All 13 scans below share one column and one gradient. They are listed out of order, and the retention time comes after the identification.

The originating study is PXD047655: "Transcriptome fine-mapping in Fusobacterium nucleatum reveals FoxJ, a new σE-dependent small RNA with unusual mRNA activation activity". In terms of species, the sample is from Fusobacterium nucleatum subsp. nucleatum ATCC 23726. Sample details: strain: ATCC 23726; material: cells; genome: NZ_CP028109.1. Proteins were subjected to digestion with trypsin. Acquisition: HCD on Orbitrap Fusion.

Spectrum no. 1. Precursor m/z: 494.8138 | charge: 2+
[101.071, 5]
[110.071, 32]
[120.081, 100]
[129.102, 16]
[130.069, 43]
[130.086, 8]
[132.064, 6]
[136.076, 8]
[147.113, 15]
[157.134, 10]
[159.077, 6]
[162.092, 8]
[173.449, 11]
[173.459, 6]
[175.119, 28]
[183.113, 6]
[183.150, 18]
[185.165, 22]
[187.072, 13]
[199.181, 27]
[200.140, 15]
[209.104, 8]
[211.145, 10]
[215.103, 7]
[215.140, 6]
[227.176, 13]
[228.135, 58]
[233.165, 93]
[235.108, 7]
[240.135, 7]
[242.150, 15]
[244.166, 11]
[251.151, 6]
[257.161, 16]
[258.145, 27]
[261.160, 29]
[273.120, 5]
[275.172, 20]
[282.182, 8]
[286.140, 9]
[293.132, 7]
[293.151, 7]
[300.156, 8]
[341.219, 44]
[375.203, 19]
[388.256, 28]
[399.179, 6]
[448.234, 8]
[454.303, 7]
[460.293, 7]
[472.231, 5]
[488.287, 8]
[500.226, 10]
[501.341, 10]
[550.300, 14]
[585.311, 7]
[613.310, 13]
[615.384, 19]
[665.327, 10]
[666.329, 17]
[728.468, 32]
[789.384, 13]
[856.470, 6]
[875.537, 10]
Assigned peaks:
147.113: y1
275.172: y2
388.256: y3
501.341: y4
615.384: y5
728.468: y6
875.537: y7
261.160: b2
488.287: b4
129.102: y1-18
130.086: y1-17
257.161: y2-18
258.145: y2-17
233.165: a2
460.293: a4
341.219: internal LNI
375.203: internal FLN
454.303: internal LNIL
101.071: Q immonium
120.081: F immonium
Call: LFLNILQK (99%)
Elution time: 101.3 minutes

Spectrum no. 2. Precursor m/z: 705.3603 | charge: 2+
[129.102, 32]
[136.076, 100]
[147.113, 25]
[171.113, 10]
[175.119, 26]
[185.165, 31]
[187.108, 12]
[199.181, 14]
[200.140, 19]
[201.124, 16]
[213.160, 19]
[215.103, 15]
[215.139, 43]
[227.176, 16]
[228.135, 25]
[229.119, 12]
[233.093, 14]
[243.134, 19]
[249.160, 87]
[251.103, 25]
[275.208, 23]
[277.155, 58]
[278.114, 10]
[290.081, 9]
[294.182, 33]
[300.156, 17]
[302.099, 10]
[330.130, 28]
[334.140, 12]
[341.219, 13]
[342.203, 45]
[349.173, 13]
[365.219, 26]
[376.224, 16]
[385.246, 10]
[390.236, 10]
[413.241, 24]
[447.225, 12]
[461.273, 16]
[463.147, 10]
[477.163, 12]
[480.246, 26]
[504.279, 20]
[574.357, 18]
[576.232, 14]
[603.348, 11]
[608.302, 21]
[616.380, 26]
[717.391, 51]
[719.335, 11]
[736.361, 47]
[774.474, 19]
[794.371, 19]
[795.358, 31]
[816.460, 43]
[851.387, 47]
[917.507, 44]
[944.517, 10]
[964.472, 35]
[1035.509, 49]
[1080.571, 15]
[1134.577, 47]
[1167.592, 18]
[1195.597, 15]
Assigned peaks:
147.113: y1
275.208: y2
390.236: y3
461.273: y4
574.357: y5
774.474: y7
1167.592: y10
243.134: b2
129.102: y1-18
215.139: a2
136.076: Y immonium
Call: LEDDYSILADKK (99%)
Further peaks fit a co-eluting peptide: VDDYTVNVTVER (2+, m/z 705.35): y1 175.119, b2 215.103, b3 330.130, y4 504.279, y5 603.348, y6 717.391, y7 816.460, y8 917.507, y9 1080.571, y10 1195.597
Elution time: 65.9 minutes

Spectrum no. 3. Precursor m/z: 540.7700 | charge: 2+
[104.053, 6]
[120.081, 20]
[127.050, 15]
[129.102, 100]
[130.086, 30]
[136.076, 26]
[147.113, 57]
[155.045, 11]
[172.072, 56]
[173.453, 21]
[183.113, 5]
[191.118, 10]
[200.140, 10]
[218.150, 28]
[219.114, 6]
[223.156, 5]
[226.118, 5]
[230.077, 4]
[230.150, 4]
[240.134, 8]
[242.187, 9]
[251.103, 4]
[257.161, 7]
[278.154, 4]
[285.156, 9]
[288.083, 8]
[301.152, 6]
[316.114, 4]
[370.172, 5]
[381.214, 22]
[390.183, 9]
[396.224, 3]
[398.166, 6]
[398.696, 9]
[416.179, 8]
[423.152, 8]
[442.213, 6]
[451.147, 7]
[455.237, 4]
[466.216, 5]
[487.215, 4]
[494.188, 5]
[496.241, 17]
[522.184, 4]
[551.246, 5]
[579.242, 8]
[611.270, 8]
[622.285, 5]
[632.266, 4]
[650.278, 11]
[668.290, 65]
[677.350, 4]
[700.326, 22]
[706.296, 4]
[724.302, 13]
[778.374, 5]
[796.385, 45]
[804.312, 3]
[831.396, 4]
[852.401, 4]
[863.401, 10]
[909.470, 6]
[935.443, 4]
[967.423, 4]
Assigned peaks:
147.113: y1
218.150: y2
381.214: y3
496.241: y4
611.270: y5
668.290: y6
796.385: y7
398.696: y7^2
909.470: y8
455.237: y8^2
172.072: b2
285.156: b3
700.326: b7
129.102: y1-18
130.086: y1-17
200.140: y2-18
650.278: y6-18
778.374: y7-18
390.183: y7-17^2
155.045: b2-17
396.224: b4-17
257.161: a3
242.187: internal IK
288.083: internal GDD
301.152: internal KGD
416.179: internal KGDD
451.147: internal GDDY
136.076: Y immonium
Call: GNIKGDDYAK (99%)
Elution time: 26.6 minutes

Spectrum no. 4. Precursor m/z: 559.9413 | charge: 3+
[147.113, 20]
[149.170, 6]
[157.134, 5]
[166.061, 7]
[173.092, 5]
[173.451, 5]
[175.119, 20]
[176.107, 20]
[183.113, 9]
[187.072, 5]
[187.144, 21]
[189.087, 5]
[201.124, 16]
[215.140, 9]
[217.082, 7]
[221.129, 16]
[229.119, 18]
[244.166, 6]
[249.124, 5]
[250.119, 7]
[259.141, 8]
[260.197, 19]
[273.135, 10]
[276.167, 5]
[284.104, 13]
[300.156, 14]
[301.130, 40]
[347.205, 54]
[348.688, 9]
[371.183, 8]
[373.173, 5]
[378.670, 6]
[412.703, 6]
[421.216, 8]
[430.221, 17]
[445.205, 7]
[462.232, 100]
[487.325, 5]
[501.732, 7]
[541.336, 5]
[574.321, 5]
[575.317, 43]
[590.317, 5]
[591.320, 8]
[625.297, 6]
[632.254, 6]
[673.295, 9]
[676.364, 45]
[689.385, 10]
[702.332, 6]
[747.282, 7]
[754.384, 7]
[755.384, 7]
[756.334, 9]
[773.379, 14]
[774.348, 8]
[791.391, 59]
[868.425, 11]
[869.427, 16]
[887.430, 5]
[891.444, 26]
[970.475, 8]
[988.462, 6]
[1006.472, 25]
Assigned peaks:
175.119: y1
276.167: y2
347.205: y3
462.232: y4
575.317: y5
676.364: y6
791.391: y7
625.297: y11^2
301.130: b2
673.295: b5
774.348: b6
887.430: b7
501.732: b8^2
259.141: y2-17
445.205: y4-17
773.379: y7-18
756.334: b6-18
378.670: b6-18^2
273.135: a2
173.092: internal AT
187.072: internal DA
187.144: internal TL-28
189.087: internal DT-28
201.124: internal LD-28
215.140: internal TL
217.082: internal DT
229.119: internal LD
300.156: internal IDA
373.173: internal KED
Call: YHKEDTLDTIDATR (99%)
Elution time: 48.9 minutes

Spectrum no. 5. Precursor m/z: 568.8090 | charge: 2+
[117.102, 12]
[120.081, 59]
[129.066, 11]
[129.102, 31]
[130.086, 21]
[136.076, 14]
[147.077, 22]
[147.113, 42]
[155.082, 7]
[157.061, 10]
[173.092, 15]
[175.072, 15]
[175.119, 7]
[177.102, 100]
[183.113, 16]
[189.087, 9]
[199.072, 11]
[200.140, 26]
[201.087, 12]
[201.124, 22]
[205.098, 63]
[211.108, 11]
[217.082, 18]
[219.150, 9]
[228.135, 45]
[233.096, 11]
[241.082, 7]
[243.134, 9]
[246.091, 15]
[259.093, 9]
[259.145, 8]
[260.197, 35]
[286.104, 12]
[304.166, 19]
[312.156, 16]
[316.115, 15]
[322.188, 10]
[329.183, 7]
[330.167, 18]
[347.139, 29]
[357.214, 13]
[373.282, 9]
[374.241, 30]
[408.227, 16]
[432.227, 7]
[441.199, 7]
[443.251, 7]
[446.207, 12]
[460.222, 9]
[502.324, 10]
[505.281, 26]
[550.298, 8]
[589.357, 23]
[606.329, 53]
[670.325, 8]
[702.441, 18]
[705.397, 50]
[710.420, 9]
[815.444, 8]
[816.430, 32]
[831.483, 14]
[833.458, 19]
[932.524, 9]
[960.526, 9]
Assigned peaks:
147.113: y1
260.197: y2
374.241: y3
505.281: y4
606.329: y5
705.397: y6
833.458: y7
932.524: y8
205.098: b2
304.166: b3
432.227: b4
129.102: y1-18
130.086: y1-17
357.214: y3-17
815.444: y7-18
816.430: y7-17
408.227: y7-18^2
177.102: a2
183.113: internal VT-18
200.140: internal VQ-28
201.124: internal VT
228.135: internal VQ
233.096: internal TM
246.091: internal MN
329.183: internal QVT
347.139: internal TMN
446.207: internal VTMN
460.222: internal QVTM
120.081: F immonium
Call: GFVQVTMNIK (99%)
Elution time: 83.8 minutes

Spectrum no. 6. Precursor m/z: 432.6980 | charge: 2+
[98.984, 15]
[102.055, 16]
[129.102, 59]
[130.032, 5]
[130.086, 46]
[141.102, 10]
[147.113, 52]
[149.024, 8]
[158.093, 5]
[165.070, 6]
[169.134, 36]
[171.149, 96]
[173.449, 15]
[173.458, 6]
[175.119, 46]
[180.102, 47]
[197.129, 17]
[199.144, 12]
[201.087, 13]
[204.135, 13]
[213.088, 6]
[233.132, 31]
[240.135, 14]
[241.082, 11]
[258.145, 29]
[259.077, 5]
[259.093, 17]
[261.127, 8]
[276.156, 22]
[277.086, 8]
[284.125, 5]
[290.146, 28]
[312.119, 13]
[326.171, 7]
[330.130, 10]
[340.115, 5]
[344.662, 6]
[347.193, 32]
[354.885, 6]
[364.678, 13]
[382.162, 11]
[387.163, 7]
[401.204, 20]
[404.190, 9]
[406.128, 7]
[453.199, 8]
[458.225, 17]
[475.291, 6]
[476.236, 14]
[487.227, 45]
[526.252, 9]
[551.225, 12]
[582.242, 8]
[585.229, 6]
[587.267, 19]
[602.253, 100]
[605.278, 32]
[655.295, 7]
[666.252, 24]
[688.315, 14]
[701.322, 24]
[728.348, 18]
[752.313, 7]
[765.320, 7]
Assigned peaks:
175.119: y1
290.146: y2
404.190: y3
551.225: y4
666.252: y5
765.320: y6
199.144: b2
158.093: y1-17
387.163: y3-17
487.227: y4-64
602.253: y5-64
701.322: y6-64
171.149: a2
Call: VVDM[+15.9949]NDR (99%)
Elution time: 25.8 minutes

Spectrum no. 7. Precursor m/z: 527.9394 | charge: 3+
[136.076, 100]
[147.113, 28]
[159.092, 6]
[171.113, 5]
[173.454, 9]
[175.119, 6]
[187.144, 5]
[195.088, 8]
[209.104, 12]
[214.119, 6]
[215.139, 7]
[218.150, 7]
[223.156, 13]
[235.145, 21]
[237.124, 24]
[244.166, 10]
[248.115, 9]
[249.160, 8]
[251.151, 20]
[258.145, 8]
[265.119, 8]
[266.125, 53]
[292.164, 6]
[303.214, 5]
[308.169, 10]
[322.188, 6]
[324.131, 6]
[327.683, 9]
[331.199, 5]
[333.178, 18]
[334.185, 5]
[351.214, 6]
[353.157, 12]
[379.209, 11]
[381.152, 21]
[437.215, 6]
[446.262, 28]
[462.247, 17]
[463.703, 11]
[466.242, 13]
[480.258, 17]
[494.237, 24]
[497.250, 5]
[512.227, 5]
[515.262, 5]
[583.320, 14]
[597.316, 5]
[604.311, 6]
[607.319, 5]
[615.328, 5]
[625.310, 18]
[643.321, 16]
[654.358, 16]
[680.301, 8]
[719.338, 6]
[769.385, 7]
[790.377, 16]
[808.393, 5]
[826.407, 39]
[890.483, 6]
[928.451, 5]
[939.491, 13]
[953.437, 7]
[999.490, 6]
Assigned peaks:
147.113: y1
333.178: y3
446.262: y4
583.320: y5
292.164: y5^2
654.358: y6
327.683: y6^2
769.385: y7
826.407: y8
939.491: y9
266.125: b3
379.209: b4
480.258: b5
643.321: b6
928.451: b9
999.490: b10
258.145: y2-18
808.393: y8-18
248.115: b3-18
462.247: b5-18
351.214: a4
615.328: a6
171.113: internal LG
187.144: internal LT-28
195.088: internal GH
209.104: internal AH
215.139: internal LT
223.156: internal HL-28
237.124: internal TY-28
251.151: internal HL
265.119: internal TY
322.188: internal AHI
324.131: internal DAH
381.152: internal GDAH
437.215: internal DAHI
515.262: internal HLTY
136.076: Y immonium
Call: AGHLTYLGDAHIGEK (99%)
Elution time: 59.1 minutes

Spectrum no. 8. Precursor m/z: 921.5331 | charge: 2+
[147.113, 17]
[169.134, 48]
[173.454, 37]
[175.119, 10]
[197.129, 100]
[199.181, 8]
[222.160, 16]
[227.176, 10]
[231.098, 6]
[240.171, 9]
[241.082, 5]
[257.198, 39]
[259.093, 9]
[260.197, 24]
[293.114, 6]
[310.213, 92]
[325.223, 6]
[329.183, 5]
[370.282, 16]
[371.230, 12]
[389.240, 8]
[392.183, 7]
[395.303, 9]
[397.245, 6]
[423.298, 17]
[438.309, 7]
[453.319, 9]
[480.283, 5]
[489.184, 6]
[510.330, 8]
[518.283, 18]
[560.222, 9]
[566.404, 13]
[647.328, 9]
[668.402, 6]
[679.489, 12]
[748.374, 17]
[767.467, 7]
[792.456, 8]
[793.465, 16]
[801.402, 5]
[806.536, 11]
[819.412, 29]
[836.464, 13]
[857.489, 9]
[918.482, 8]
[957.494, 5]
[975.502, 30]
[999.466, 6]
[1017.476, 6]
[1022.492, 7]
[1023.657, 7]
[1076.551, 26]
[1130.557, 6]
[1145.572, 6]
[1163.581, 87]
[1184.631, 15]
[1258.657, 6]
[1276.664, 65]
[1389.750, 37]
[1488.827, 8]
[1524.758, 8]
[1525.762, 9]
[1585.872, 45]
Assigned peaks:
147.113: y1
260.197: y2
389.240: y3
518.283: y4
647.328: y5
748.374: y6
819.412: y7
918.482: y8
975.502: y9
1076.551: y10
1163.581: y11
1276.664: y12
1389.750: y13
1488.827: y14
1585.872: y15
857.489: y16^2
257.198: b2
453.319: b4
566.404: b5
679.489: b6
1023.657: b10
371.230: y3-18
801.402: y7-18
957.494: y9-18
1145.572: y11-18
1258.657: y12-18
240.171: b2-17
169.134: internal PV-28
197.129: internal PV
199.181: internal II-28
227.176: internal II
231.098: internal TE
241.082: internal EE-18
259.093: internal EE
310.213: internal PVI
325.223: internal KPV
329.183: internal TGVA
423.298: internal PVII
438.309: internal KPVI
489.184: internal TEEE
510.330: internal PVIIS
Call: KKPVIISTGVATEEEIK (99%)
Elution time: 59.6 minutes

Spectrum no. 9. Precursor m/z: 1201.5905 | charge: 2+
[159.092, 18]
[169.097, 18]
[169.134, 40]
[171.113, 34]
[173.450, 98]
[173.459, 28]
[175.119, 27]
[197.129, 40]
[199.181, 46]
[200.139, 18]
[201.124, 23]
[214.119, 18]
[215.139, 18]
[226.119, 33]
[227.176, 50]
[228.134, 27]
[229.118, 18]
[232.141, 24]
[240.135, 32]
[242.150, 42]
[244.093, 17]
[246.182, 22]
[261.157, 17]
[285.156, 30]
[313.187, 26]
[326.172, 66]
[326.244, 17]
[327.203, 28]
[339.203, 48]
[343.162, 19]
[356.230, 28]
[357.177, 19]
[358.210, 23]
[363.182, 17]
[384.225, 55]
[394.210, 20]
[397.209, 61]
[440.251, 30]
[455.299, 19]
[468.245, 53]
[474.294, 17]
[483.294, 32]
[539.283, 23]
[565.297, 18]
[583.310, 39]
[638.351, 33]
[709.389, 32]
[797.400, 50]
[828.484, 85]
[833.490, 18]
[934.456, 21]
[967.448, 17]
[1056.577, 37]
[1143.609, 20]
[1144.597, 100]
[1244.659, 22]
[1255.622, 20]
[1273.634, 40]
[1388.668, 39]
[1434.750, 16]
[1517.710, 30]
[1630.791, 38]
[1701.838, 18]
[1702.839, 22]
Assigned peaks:
175.119: y1
232.141: y2
363.182: y3
797.400: y7
934.456: y8
1144.597: y10
1273.634: y11
1388.668: y12
1517.710: y13
1630.791: y14
1701.838: y15
227.176: b2
326.244: b3
1255.622: y11-18
199.181: a2
313.187: internal QAL
1702.839: y15 isotope
Call: LIVSC[+57.0215]QALEDEPLHSSFIMGR (90%)
Elution time: 100.1 minutes

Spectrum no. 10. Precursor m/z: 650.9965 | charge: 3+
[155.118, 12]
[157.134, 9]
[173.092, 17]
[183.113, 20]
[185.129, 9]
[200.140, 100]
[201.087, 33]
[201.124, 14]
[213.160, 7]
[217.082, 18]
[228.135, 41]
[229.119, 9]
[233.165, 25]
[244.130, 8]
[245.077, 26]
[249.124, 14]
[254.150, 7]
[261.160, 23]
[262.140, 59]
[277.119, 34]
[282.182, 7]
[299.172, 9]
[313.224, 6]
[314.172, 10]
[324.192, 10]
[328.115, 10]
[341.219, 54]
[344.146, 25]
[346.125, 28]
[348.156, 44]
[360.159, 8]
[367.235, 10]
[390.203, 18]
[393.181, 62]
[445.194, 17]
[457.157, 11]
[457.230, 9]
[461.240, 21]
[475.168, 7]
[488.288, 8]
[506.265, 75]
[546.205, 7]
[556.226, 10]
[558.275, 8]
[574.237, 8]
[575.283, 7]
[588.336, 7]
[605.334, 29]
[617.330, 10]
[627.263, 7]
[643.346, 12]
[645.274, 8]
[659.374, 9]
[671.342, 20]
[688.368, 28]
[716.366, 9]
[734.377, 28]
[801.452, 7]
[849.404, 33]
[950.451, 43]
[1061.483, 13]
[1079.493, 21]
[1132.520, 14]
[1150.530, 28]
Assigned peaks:
262.140: y2
393.181: y3
506.265: y4
605.334: y5
734.377: y6
849.404: y7
950.451: y8
1079.493: y9
1150.530: y10
228.135: b2
341.219: b3
488.288: b4
617.330: b5
688.368: b6
801.452: b7
244.130: y2-18
716.366: y6-18
1061.483: y9-18
1132.520: y10-18
324.192: b3-17
671.342: b6-17
200.140: a2
313.224: a3
157.134: internal AI-28
173.092: internal EA-28
185.129: internal AI
201.087: internal EA
201.124: internal EV-28
213.160: internal VL
217.082: internal TD
229.119: internal EV
233.165: internal LF-28
245.077: internal DE
249.124: internal FE-28
261.160: internal LF
277.119: internal FE
314.172: internal EAI
328.115: internal ETD-18
344.146: internal DEV
346.125: internal ETD
348.156: internal FEA
360.159: internal LMD
390.203: internal LFE
445.194: internal TDEV
457.230: internal DEVL
461.240: internal LFEA
475.168: internal ETDE
Call: NLLFEAIAETDEVLMDK (99%)
Elution time: 132.7 minutes

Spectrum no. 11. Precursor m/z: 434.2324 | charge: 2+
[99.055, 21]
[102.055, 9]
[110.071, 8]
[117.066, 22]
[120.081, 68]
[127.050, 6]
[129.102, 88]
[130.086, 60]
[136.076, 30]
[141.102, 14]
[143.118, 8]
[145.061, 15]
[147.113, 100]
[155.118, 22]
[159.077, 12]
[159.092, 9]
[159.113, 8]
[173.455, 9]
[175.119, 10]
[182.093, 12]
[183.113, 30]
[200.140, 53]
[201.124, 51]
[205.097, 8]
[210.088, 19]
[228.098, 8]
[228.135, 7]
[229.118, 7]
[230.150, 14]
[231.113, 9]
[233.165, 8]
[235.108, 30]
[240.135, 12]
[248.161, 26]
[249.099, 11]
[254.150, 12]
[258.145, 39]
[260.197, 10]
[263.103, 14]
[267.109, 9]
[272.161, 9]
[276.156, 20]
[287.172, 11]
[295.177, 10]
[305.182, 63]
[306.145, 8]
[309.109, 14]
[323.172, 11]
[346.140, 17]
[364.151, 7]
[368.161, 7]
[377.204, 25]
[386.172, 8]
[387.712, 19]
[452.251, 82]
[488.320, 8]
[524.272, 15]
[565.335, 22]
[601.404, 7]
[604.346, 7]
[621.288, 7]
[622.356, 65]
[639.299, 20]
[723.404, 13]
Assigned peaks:
147.113: y1
248.161: y2
305.182: y3
452.251: y4
565.335: y5
622.356: y6
723.404: y7
145.061: b2
129.102: y1-18
130.086: y1-17
230.150: y2-18
287.172: y3-18
604.346: y6-18
127.050: b2-18
228.098: b3-18
117.066: a2
159.077: internal TG
205.097: internal FG
254.150: internal TGL-18
272.161: internal TGL
306.145: internal FGT
120.081: F immonium
Call: GSTGLFGTK (99%)
Elution time: 53.7 minutes

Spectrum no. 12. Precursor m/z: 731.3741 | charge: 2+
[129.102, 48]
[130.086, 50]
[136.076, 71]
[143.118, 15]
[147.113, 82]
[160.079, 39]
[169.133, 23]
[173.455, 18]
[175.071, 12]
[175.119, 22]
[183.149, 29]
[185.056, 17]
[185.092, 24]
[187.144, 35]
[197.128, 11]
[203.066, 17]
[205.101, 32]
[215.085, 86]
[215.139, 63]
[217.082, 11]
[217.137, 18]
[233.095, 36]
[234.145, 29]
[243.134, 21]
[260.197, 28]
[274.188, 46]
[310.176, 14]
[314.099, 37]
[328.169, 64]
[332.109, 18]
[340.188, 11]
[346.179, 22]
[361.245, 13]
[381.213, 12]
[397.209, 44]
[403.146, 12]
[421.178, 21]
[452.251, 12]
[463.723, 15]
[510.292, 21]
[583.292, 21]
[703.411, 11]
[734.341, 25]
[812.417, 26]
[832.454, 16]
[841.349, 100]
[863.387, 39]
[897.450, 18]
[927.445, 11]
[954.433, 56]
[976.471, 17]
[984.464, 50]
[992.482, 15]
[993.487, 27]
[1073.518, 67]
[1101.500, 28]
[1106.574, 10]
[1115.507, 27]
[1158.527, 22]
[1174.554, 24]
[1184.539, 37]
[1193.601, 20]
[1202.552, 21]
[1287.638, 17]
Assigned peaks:
147.113: y1
260.197: y2
361.245: y3
841.349: b6
421.178: b6^2
954.433: b7
1101.500: b8
1202.552: b9
129.102: y1-18
130.086: y1-17
1184.539: b9-18
1174.554: a9
136.076: Y immonium
Call: YYRDQDLFTIK (99%)
Further peaks fit a co-eluting peptide: MTLMGDGSSALYSK (2+, m/z 730.84): b2 233.095, y2 234.145, b3 346.179, y3 397.209, y4 510.292, y8 812.417, y9 927.445, y10 984.464, y11 1115.507
Elution time: 76.4 minutes

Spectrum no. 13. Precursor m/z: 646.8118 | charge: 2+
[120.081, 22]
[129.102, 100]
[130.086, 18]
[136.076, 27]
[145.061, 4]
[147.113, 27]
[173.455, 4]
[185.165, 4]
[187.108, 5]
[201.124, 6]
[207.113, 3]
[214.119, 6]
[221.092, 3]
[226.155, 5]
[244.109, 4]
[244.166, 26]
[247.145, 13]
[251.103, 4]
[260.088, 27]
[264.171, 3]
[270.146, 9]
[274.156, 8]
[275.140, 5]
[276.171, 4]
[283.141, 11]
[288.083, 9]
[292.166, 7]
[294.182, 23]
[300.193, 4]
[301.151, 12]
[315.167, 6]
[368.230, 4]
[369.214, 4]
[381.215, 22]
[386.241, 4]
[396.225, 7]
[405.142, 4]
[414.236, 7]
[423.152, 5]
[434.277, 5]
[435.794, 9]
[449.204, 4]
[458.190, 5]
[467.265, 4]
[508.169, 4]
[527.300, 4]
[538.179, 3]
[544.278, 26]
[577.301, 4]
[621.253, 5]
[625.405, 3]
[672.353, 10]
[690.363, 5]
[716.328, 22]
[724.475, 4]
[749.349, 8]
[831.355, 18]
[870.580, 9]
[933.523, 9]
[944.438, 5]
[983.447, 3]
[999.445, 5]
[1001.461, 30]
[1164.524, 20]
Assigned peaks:
147.113: y1
294.182: y2
381.215: y3
544.278: y4
716.328: y6
831.355: y7
944.438: y8
1001.461: y9
1164.524: y10
292.166: b2
577.301: b5
749.349: b7
999.445: b9
129.102: y1-18
130.086: y1-17
276.171: y2-18
983.447: y9-18
274.156: b2-18
275.140: b2-17
264.171: a2
221.092: internal YG
251.103: internal YS
288.083: internal DGD
423.152: internal GDYS
449.204: internal YGID
120.081: F immonium
136.076: Y immonium
Call: KYGIDGDYSFK (99%)
Elution time: 64.3 minutes